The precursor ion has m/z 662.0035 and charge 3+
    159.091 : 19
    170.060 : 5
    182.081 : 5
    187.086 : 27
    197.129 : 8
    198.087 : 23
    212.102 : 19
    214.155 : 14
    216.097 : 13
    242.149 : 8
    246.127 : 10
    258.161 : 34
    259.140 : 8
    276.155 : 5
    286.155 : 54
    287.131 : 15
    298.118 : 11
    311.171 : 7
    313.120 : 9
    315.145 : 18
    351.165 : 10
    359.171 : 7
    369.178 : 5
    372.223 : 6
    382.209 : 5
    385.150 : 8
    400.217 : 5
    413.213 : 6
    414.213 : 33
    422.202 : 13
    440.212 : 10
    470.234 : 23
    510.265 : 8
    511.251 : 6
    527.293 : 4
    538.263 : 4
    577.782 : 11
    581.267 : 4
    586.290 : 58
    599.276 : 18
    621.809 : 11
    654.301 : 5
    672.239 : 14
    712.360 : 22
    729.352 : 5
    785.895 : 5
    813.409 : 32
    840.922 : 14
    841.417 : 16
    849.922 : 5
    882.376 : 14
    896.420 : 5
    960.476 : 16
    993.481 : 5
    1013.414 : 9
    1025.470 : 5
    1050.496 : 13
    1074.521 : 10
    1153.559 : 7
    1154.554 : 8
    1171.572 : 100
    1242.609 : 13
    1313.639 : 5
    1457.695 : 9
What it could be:
#1 VWQLGSAAPNFTLEGHEK (confidence 0.99)
Mods: none
Molecular formula: C90H134N24O27
Monoisotopic mass: 1982.9850 Da
Error: +1.8 ppm
Bonds covered: 13 of 17
Protein match: Coatomer subunit beta' (NEZAVI_LOCUS5957, A0A9P0ML86)
Protein positions: 169-186
Taxon: Nezara viridula
Measured neutral mass: 1982.989 Da
Order not shown by the fragments: V1-W2, G5-S6, F11-T12, E17-K18
What each peak is: 159.091 immonium W; 198.087 int(GSA-H2O); 212.102 int(PN); 214.155 int(QL-CO); 216.097 int(GSA); 242.149 int(QL); 258.161 a2; 276.155 y2; 286.155 b2; 315.145 int(WQ); 359.171 int(PNF); 413.213 y3; 414.213 b3; 470.234 y4; 510.265 b4-NH3; 527.293 b4; 581.267 y5-H2O; 586.290 y10²⁺; 599.276 y5; 621.809 y11²⁺; 712.360 y6; 729.352 y14²⁺; 785.895 y15²⁺; 840.922 y16-H2O²⁺; 841.417 y16-NH3²⁺; 849.922 y16²⁺; 960.476 y8; 1074.521 y9; 1154.554 b11-NH3; 1242.609 y11; 1313.639 y12; 1457.695 y14

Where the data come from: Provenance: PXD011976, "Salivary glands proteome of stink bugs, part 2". This one is from Nezara viridula. Conditions of this sample: material: salivary glands; sex and stage: mature female; extract: soluble protein extract, trypsin digest. enzyme=trypsin. MS/MS acquired on Q Exactive Plus.